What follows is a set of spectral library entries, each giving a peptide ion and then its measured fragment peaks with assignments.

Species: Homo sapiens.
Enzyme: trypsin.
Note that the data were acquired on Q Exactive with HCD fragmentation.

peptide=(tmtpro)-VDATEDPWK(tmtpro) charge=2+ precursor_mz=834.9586
101.071	5	?
110.072	17	?
120.081	8	?
136.076	9	?
143.118	4	?
159.092	6	W immonium
171.113	5	?
173.150	4	?
175.119	7	?
185.165	5	?
187.144	12	?
193.097	15	?
213.160	4	?
215.139	13	?
230.170	35	?
232.177	7	?
233.180	13	?
248.194	4	?
256.144	4	PW-CO internal
284.139	5	PW internal
292.165	9	?
298.176	11	?
305.214	33	whole tag
316.186	7	?
323.225	4	?
376.288	18	a1
388.288	11	?
390.303	8	?
404.283	28	b1
411.260	4	?
418.298	18	?
435.187	14	?
450.317	5	?
451.320	62	y1
505.289	4	?
519.310	37	b2
531.382	8	?
548.373	16	?
552.368	4	?
574.315	5	?
577.328	4	?
578.330	6	?
579.335	7	?
590.346	16	b3
637.399	12	y2
691.395	9	b4
692.431	8	?
733.451	5	?
734.452	100	y3
734.506	6	?
756.423	5	?
820.437	12	b5
849.479	8	y4
917.450	4	b6-H2O
934.461	4	?
935.464	60	b6
1121.549	4	?
1128.614	4	?
1150.603	5	y7
1265.638	4	y8
1508.775	5	?
1511.790	5	?
1512.788	6	?
1513.795	6	?
Probability: 99%

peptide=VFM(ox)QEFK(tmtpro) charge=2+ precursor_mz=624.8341
101.071	16	Q immonium
102.055	5	E immonium
110.072	9	?
120.048	5	?
120.081	94	F immonium
136.076	3	?
165.069	43	?
175.119	10	?
184.071	4	?
195.076	10	?
203.118	7	?
212.103	17	?
214.086	56	?
219.149	49	a2
230.113	4	QE-CO internal
230.170	20	?
231.113	16	?
233.180	5	?
240.098	4	QE-H2O internal
241.082	6	?
247.144	43	b2
258.092	4	?
258.108	10	QE internal
259.075	14	?
276.101	34	M(ox)Q internal
278.113	4	?
295.111	15	FM(ox) internal
296.087	6	?
299.698	4	?
305.214	20	whole tag
306.108	6	?
312.138	3	?
323.106	4	?
324.119	4	?
330.181	16	b3-CH4SO
341.145	11	?
342.111	3	?
359.171	6	?
362.236	4	?
370.107	4	?
388.288	15	?
394.179	15	b3
405.144	16	M(ox)QE internal
411.206	5	?
419.243	6	y4-H2O²⁺
423.169	8	FM(ox)Q internal
450.316	5	?
451.320	100	y1
484.246	4	?
534.787	4	?
597.386	6	?
598.388	97	y2
600.347	8	?
647.369	4	?
709.421	13	y3-H2O
721.343	5	?
727.431	42	y3
837.478	6	y4-H2O
838.463	24	y4-NH3
855.489	19	y4
865.473	4	?
879.419	4	?
938.526	6	y5-CH4SO
1091.597	4	?
Probability: 99%

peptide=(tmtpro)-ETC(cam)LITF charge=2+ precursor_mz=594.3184
101.071	2	?
102.055	2	E immonium
110.071	3	?
116.017	6	?
119.082	2	?
120.081	36	F immonium
136.076	5	?
142.123	2	?
153.066	3	?
166.086	45	y1
169.133	2	?
175.119	2	?
183.149	3	?
187.144	6	IT-CO internal
199.180	2	?
211.144	2	?
215.139	10	IT internal
221.128	8	?
229.155	7	?
230.170	3	?
233.180	6	?
234.112	4	?
249.123	8	y2-H2O
259.151	5	?
267.134	34	y2
267.664	7	?
268.154	3	?
276.668	2	?
277.118	2	?
293.661	9	?
305.214	7	whole tag
339.164	2	?
406.262	5	a1
433.252	2	?
434.257	34	b1
451.319	5	?
452.250	2	?
491.278	3	?
507.310	3	a2
517.294	12	b2-H2O
535.304	30	b2
552.330	8	?
560.300	2	?
586.314	3	?
603.324	2	?
604.325	38	?
623.312	2	?
649.329	2	?
651.307	5	?
666.331	2	?
667.340	36	a3
675.401	2	?
677.324	9	b3-H2O
678.315	2	?
689.416	2	?
694.333	6	?
695.334	100	b3
717.409	10	?
779.422	2	?
780.423	28	a4
807.413	3	?
808.418	44	b4
893.508	3	a5
921.500	4	b5
Probability: 98%

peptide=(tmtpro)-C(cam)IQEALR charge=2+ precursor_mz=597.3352
101.071	16	Q immonium
102.055	13	E immonium
110.072	100	?
112.087	11	R-NH3 immonium
113.071	5	?
115.087	8	?
116.071	10	?
120.081	27	?
124.039	12	?
136.076	39	?
155.082	10	?
156.113	5	?
158.092	17	y1-NH3
166.061	6	?
169.097	5	?
175.119	75	y1
183.077	7	?
188.038	11	?
205.064	15	?
223.108	6	?
226.118	5	?
228.134	9	?
230.170	21	?
233.181	9	?
235.118	5	?
237.124	17	?
242.150	7	?
251.150	10	?
258.109	5	?
269.124	6	?
271.177	8	y2-NH3
305.214	28	whole tag
323.225	8	?
329.146	6	?
334.139	5	?
359.240	22	y3
388.288	11	?
419.258	40	?
433.274	6	?
434.257	5	?
451.320	40	?
465.245	22	b1
508.342	5	?
548.373	41	?
565.365	6	?
573.332	6	?
578.330	12	b2
612.345	6	?
616.339	5	y5
622.304	5	?
636.300	7	?
649.422	5	?
706.387	9	b3
729.427	6	y6
835.431	12	b4
906.468	6	b5
1015.502	8	?
1019.517	5	?
1020.520	7	?
1021.520	9	?
1032.528	56	?
1036.538	25	?
1037.543	37	?
1038.546	50	?
Probability: 99%

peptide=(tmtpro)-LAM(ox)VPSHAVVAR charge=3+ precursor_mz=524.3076
110.072	73	H immonium
136.076	13	?
157.097	6	?
158.092	6	y1-NH3
171.113	5	AV internal
175.087	10	?
175.119	26	y1
181.108	4	HA-CO internal
194.081	20	?
209.103	10	HA internal
225.098	7	SH internal
229.129	8	y2-NH3
230.171	6	?
246.156	5	y2
256.144	7	?
270.181	4	AVV internal
294.155	4	?
296.135	7	SHA internal
305.214	20	whole tag
308.171	5	HAV internal
318.689	4	?
322.151	5	PSH internal
322.226	5	?
323.225	24	?
324.129	7	?
326.698	16	y6²⁺
328.198	3	y3-NH3
345.224	10	y3
346.200	7	?
370.213	5	y7²⁺
390.303	10	a1
393.188	10	PSHA internal
393.874	6	?
395.204	5	SHAV internal
418.298	34	b1
418.740	5	y8²⁺
437.293	17	?
444.293	23	y4
450.267	5	?
451.320	8	?
453.285	5	?
461.341	4	a2
464.263	8	?
488.332	5	?
489.335	100	b2
492.256	11	PSHAV internal
515.330	44	y5
548.373	7	?
572.372	39	b3-CH4SO
590.307	8	?
591.324	5	PSHAVV internal
635.365	4	y6-NH3
636.371	35	b3
643.448	4	?
652.388	16	y6
671.441	12	b4-CH4SO
735.439	9	b4
739.421	22	y7
818.463	5	y8-H2O
819.453	3	y8-NH3
836.473	65	y8
935.542	5	y9
1018.578	4	y10-CH4SO
1089.615	7	y11-CH4SO
Probability: 99%

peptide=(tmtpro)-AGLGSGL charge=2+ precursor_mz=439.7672
101.071	1	?
110.072	2	?
117.066	6	GS-CO internal
120.081	6	?
136.076	1	?
139.050	4	?
143.118	40	?
145.061	9	GS internal
156.077	6	?
171.113	6	y2-H2O
175.119	1	?
179.170	1	?
184.072	8	GSG-H2O internal
187.108	2	?
189.123	37	y2
197.129	2	?
199.180	2	?
202.082	2	GSG internal
222.124	4	?
225.123	15	?
230.170	8	?
232.177	2	?
233.180	5	?
240.134	2	?
243.134	3	?
250.118	1	?
256.129	2	?
268.129	2	?
269.161	2	?
276.155	3	y3
285.156	1	?
286.139	1	?
297.155	2	?
304.230	1	?
305.214	10	whole tag
313.700	2	?
315.166	10	y4-H2O
322.241	1	?
327.698	2	?
348.257	10	a1
350.210	2	?
351.217	4	?
376.251	31	b1
405.278	3	a2
419.257	1	?
432.269	5	?
433.273	100	b2
451.320	8	?
518.362	23	a3
522.357	20	?
545.357	1	?
546.357	31	b3
564.406	1	?
575.383	1	a4
602.377	2	?
603.378	30	b4
635.441	4	?
636.440	5	?
662.415	8	a5
672.400	4	b5-H2O
690.410	9	b5
719.438	1	a6
729.421	3	b6-H2O
747.432	5	b6
Probability: 98%